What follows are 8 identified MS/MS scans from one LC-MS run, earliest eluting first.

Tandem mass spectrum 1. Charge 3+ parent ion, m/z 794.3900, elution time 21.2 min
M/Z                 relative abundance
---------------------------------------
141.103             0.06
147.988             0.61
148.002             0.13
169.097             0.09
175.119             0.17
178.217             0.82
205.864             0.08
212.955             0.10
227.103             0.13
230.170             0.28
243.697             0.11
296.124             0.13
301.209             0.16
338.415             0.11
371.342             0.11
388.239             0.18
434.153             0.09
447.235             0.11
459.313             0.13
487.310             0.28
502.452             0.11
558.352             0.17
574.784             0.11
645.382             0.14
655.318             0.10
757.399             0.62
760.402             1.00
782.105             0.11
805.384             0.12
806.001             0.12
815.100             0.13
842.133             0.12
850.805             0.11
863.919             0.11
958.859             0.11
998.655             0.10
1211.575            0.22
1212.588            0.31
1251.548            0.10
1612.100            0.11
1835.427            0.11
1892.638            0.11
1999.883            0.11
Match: [+229.1629]-ASVASDPESPPGGNEPAAASGQR
Confidence: probable
PTMs: a TMT 6/10/11-plex tag on the N-terminus; Chemical formula: C95[13C]4H158N29[15N]O38; From protein: mRNA cap guanine-N(7) methyltransferase (Rnmt, Q9D0L8); Protein positions: 7-29
Fragment annotation: 175.119 -> y1, 230.170 -> tag ion, 301.209 -> b1, 388.239 -> b2, 447.235 -> y4, 459.313 -> a3, 487.310 -> b3, 558.352 -> b4, 645.382 -> b5, 757.399 -> y8, 760.402 -> b6, 1211.575 -> y13, 1212.588 -> y13 isotope

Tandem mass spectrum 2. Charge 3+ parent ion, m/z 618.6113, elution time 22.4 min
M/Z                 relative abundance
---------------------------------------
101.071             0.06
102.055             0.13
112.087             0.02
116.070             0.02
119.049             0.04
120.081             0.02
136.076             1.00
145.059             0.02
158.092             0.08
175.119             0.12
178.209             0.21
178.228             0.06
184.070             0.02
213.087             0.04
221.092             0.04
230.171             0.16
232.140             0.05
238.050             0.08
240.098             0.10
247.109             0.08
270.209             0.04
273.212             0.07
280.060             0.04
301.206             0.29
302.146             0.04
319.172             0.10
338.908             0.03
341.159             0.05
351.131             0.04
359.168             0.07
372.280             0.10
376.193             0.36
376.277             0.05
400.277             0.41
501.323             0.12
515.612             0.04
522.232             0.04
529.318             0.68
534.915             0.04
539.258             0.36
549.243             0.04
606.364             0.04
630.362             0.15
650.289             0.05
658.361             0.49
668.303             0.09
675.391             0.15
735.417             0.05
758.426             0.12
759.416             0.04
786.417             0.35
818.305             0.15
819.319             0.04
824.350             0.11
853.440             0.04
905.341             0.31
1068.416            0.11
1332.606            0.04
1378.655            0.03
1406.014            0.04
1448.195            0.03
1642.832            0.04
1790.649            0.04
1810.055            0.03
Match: [+42.0106]-K[+229.1629]EADANPSC[+57.0215]AGM[+15.9949]C[+57.0215]R
Confidence: probable
PTMs: acetylation on the N-terminus, a TMT 6/10/11-plex tag on K1, carbamidomethylation on C9, oxidation on M12 and carbamidomethylation on C13; Chemical formula: C69[13C]4H121N22[15N]O27S3; From protein: Nuclear pore complex protein Nup85 (Nup85, Q8R480); Protein positions: 218-231
Fragment annotation: 102.055 -> imm. E, 112.087 -> imm. R-NH3, 158.092 -> y1-NH3, 175.119 -> y1, 230.171 -> tag ion, 372.280 -> a1, 400.277 -> b1, 501.323 -> a2, 529.318 -> b2, 758.426 -> a5, 786.417 -> b5

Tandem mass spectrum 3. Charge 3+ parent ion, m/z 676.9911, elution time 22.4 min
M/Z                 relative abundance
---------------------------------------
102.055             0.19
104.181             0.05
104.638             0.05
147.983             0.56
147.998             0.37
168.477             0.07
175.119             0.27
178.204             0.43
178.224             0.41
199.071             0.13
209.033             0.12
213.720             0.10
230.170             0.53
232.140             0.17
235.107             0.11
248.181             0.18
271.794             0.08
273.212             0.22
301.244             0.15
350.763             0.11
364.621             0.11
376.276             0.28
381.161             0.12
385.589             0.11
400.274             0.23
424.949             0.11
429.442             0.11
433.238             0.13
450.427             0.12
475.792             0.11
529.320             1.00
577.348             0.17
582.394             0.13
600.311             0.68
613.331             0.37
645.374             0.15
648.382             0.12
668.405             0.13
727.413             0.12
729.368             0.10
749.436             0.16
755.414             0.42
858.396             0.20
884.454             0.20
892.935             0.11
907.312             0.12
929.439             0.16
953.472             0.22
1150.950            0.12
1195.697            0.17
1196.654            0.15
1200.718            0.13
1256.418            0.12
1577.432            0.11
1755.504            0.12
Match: [+229.1629]-VAEPEESEAEEPAAEGR
Confidence: confident
PTMs: a TMT 6/10/11-plex tag on the N-terminus; Chemical formula: C81[13C]4H134N21[15N]O35; From protein: Matrix-remodeling-associated protein 7 (Mxra7, Q9CZH7); Protein positions: 73-89
Fragment annotation: 102.055 -> imm. E, 175.119 -> y1, 230.170 -> tag ion, 232.140 -> y2, 301.244 -> a1, 400.274 -> b2, 529.320 -> b3, 600.311 -> y6, 755.414 -> b5, 858.396 -> y8, 884.454 -> b6, 929.439 -> y9, 953.472 -> b7-H2O

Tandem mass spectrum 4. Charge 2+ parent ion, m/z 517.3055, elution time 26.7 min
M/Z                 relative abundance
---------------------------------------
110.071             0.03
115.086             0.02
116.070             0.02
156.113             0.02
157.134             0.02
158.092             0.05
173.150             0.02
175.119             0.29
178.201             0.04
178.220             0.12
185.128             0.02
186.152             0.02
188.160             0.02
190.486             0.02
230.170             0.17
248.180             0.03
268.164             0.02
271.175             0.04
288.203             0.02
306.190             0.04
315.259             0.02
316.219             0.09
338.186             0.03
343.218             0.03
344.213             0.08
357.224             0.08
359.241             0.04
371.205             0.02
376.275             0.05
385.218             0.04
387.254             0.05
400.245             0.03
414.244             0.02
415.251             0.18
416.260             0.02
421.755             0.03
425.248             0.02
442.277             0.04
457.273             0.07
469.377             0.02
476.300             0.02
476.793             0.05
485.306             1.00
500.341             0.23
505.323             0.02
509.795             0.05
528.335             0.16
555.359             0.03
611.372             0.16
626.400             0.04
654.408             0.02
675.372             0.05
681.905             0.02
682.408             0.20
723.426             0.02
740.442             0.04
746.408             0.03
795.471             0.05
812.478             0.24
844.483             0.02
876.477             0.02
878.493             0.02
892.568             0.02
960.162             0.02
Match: [+229.1629]-NAIM[+15.9949]AIR
Confidence: confident
PTMs: a TMT 6/10/11-plex tag on the N-terminus and oxidation on M4; Chemical formula: C41[13C]4H81N12[15N]O12S
Fragment annotation: 158.092 -> y1-NH3, 175.119 -> y1, 230.170 -> tag ion, 271.175 -> y2-NH3, 288.203 -> y2, 316.219 -> a1, 344.213 -> b1, 359.241 -> y3, 387.254 -> a2, 415.251 -> b2, 442.277 -> y4-CH4SO, 485.306 -> parent-CH4SO++, 500.341 -> a3, 528.335 -> b3, 555.359 -> y5-CH4SO, 611.372 -> b4-CH4SO, 626.400 -> y6-CH4SO, 675.372 -> b4, 682.408 -> b5-CH4SO, 746.408 -> b5

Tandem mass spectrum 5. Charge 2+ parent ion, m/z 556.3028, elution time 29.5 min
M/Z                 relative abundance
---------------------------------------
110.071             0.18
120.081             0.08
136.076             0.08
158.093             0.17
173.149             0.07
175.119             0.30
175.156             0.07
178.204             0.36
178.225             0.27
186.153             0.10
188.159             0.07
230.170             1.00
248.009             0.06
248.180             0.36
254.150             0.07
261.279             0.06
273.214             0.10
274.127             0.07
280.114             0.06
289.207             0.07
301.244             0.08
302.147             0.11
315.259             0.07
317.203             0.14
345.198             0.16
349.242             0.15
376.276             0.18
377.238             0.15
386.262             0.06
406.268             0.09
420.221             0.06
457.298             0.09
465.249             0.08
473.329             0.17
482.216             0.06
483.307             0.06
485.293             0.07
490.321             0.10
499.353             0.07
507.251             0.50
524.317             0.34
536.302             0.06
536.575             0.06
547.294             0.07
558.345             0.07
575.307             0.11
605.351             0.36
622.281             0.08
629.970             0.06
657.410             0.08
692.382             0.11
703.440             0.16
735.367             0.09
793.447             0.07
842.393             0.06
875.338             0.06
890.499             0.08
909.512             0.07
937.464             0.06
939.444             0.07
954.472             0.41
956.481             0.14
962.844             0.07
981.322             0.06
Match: [+229.1629]-FLDSTGSR
Confidence: confident
PTMs: a TMT 6/10/11-plex tag on the N-terminus; Chemical formula: C45[13C]4H79N12[15N]O16; From protein: eIF5-mimic protein 1 (Bzw2, Q91VK1); Protein positions: 51-58
Fragment annotation: 120.081 -> imm. F, 158.093 -> y1-NH3, 175.119 -> y1, 230.170 -> tag ion, 302.147 -> y3-NH3, 349.242 -> a1, 377.238 -> b1, 420.221 -> y4, 490.321 -> b2, 507.251 -> y5, 547.294 -> parent-H2O++, 605.351 -> b3, 622.281 -> y6, 692.382 -> b4, 735.367 -> y7

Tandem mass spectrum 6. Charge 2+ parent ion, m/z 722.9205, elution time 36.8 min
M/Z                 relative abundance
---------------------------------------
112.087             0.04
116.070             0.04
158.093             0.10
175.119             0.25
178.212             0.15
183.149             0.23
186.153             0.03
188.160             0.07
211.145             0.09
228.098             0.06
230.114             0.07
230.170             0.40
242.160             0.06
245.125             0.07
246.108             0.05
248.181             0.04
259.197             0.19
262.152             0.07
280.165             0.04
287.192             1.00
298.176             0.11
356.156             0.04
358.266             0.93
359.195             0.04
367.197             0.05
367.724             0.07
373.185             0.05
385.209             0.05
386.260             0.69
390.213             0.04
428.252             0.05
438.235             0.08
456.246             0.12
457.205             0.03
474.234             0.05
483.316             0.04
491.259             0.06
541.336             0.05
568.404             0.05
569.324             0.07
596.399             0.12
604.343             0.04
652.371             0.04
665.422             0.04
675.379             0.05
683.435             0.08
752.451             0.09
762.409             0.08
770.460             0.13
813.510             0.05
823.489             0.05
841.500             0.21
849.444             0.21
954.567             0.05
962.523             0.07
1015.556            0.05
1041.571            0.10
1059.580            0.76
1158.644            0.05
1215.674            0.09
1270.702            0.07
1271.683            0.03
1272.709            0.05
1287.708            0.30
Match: [+229.1629]-GVPISSALTQSR
Confidence: confident
PTMs: a TMT 6/10/11-plex tag on the N-terminus; Chemical formula: C59[13C]4H110N17[15N]O20; From protein: Nascent polypeptide-associated complex subunit alpha, muscle-specific form (Naca, P70670); Protein positions: 236-247
Fragment annotation: 112.087 -> imm. R-NH3, 158.093 -> y1-NH3, 175.119 -> y1, 183.149 -> int PI-CO, 211.145 -> int PI, 228.098 -> int SSA-H2O, 230.114 -> int TQ, 230.170 -> tag ion, 245.125 -> y2-NH3, 246.108 -> int SSA, 259.197 -> a1, 262.152 -> y2, 280.165 -> int PIS-H2O, 287.192 -> b1, 298.176 -> int PIS, 358.266 -> a2, 359.195 -> int ISSA, 373.185 -> y3-NH3, 385.209 -> int PISS, 386.260 -> b2, 390.213 -> y3, 456.246 -> int PISSA, 474.234 -> y4-NH3, 483.316 -> b3, 491.259 -> y4, 568.404 -> a4, 596.399 -> b4, 604.343 -> y5, 665.422 -> b5-H2O, 675.379 -> y6, 683.435 -> b5, 752.451 -> b6-H2O, 762.409 -> y7, 770.460 -> b6, 813.510 -> a7, 823.489 -> b7-H2O, 841.500 -> b7, 849.444 -> y8, 962.523 -> y9, 1041.571 -> y10-H2O, 1059.580 -> y10, 1158.644 -> y11

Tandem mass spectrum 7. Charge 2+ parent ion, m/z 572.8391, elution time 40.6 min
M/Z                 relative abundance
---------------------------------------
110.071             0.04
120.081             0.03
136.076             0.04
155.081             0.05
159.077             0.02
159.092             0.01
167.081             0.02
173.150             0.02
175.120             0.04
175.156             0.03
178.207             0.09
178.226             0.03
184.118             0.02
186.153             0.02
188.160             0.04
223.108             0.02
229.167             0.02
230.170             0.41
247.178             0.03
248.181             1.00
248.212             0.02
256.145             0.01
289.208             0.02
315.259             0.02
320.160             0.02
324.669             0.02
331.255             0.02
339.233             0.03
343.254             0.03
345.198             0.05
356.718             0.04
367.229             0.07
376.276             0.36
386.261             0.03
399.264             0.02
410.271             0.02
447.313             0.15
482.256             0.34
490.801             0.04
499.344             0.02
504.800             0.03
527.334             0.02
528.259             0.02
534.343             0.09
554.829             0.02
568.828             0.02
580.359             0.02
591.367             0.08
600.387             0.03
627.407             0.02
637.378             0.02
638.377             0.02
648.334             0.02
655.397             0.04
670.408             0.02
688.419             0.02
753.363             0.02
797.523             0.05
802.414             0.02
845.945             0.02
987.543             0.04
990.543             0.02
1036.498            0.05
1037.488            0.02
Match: [+229.1629]-LLGSPC[+57.0215]LR
Confidence: probable
PTMs: a TMT 6/10/11-plex tag on the N-terminus and carbamidomethylation on C6; Chemical formula: C47[13C]4H90N13[15N]O13S; From protein: Fat storage-inducing transmembrane protein 1 (Fitm1, Q91V79); Protein positions: 46-53
Fragment annotation: 175.120 -> y1, 230.170 -> tag ion, 315.259 -> a1, 343.254 -> b1, 528.259 -> y4-NH3, 600.387 -> b4, 802.414 -> y7

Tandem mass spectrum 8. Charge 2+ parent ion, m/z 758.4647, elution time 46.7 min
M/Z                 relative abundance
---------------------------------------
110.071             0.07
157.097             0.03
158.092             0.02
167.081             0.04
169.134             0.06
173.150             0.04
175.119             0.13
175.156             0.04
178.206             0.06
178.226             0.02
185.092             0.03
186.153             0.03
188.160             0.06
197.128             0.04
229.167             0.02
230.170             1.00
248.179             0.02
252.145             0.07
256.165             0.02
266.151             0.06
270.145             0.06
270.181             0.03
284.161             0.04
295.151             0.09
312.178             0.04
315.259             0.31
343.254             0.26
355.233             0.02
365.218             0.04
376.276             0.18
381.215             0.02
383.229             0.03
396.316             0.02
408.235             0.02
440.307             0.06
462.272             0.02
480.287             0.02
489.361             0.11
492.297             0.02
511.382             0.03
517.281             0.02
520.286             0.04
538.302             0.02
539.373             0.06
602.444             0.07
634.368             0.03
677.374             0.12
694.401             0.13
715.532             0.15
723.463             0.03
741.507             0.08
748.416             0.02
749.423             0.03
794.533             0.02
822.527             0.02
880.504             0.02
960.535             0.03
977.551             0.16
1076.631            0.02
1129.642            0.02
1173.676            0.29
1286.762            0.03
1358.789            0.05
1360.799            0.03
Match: [+229.1629]-LPVPSVPATIHR
Confidence: confident
PTMs: a TMT 6/10/11-plex tag on the N-terminus; Chemical formula: C67[13C]4H119N18[15N]O17; From protein: Carnitine O-palmitoyltransferase 1, muscle isoform (Cpt1b, Q924X2); Protein positions: 176-187
Fragment annotation: 110.071 -> imm. H, 157.097 -> int PS-CO, 158.092 -> y1-NH3, 167.081 -> int PS-H2O, 169.134 -> int PV-CO, 175.119 -> y1, 185.092 -> int PS, 197.128 -> int PV, 230.170 -> tag ion, 266.151 -> int VPS-H2O, 270.145 -> int PAT, 284.161 -> int VPS, 295.151 -> y2-NH3, 312.178 -> y2, 315.259 -> a1, 343.254 -> b1, 381.215 -> int PVPS, 383.229 -> int VPSV, 408.235 -> y3-NH3, 440.307 -> b2, 511.382 -> a3, 520.286 -> int PATIH, 539.373 -> b3, 677.374 -> y6-NH3, 694.401 -> y6, 723.463 -> b5, 794.533 -> a6, 822.527 -> b6, 880.504 -> y8, 960.535 -> y9-NH3, 977.551 -> y9, 1076.631 -> y10, 1173.676 -> y11

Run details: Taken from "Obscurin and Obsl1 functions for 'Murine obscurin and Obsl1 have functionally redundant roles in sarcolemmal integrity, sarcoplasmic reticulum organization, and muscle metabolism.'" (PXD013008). The sample comes from Mus musculus. The sample: run type: fraction series; material: soleus muscle. The digest was prepared with trypsin. Spectra were acquired by HCD fragmentation; the instrument was LTQ Orbitrap Elite.